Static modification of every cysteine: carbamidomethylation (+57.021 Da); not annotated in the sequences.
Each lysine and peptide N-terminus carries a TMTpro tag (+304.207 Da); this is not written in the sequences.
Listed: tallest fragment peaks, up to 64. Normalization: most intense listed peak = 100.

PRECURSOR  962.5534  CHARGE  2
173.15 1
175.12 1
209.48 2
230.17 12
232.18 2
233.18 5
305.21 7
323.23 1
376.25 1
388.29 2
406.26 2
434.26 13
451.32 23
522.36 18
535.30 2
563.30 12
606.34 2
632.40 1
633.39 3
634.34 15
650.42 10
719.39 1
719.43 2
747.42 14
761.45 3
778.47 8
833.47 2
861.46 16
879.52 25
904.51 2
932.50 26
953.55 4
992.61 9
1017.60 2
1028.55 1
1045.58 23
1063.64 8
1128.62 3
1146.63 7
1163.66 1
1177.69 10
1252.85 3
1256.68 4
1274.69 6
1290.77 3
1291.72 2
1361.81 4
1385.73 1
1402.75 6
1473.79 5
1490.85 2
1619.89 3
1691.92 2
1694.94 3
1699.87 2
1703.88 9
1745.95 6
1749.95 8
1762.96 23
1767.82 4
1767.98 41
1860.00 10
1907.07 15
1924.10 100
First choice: EEALNAITQQAK
Confidence: 0.99
Not ruled out: nothing close
Modifications: only the fixed ones
Formula: C71[13C]14H144N18[15N]4O27
Calculated monoisotopic mass: 1923.0922 Da
Share of listed intensity explained: 72%
Cleavages seen: 11 of 11
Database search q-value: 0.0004
Species: Python bivittatus
Observed mass: 1923.092 Da
Stretches of unproven order: none
Explained peaks: [(451.32, "y1 +K"), (522.36, "y2 +A"), (650.42, "y3 +Q"), (778.47, "y4 +Q"), (879.52, "y5 +T"), (992.61, "y6 +I"), (1063.64, "y7 +A"), (1177.69, "y8 +N"), (1290.77, "y9 +L"), (1361.81, "y10 +A"), (1490.85, "y11 +E"), (434.26, "b1 +E"), (563.30, "b2 +E"), (634.34, "b3 +A"), (747.42, "b4 +L"), (861.46, "b5 +N"), (932.50, "b6 +A"), (1045.58, "b7 +I"), (1146.63, "b8 +T"), (1274.69, "b9 +Q"), (1402.75, "b10 +Q"), (1473.79, "b11 +A"), (632.40, "y3-H2O"), (633.39, "y3-NH3"), (761.45, "y4-NH3"), (1028.55, "b7-NH3"), (1128.62, "b8-H2O"), (1256.68, "b9-H2O"), (1385.73, "b10-NH3"), (406.26, "a1"), (535.30, "a2"), (606.34, "a3"), (719.43, "a4"), (833.47, "a5"), (904.51, "a6"), (1017.60, "a7"), (953.55, "precursor-H2O²⁺"), (1924.10, "precursor"), (305.21, "tag ion")]

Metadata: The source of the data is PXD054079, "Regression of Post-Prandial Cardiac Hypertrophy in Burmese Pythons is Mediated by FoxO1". Derived from Python bivittatus. Conditions of this sample: material: heart ventricle tissue; mixed: pooled feeding timepoints (TMT multiplex). Enzymatic digestion was performed using trypsin. Instrument of acquisition: Q Exactive HF-X. Processing: isotope clusters collapsed and converted to charge 1; other peaks left as measured.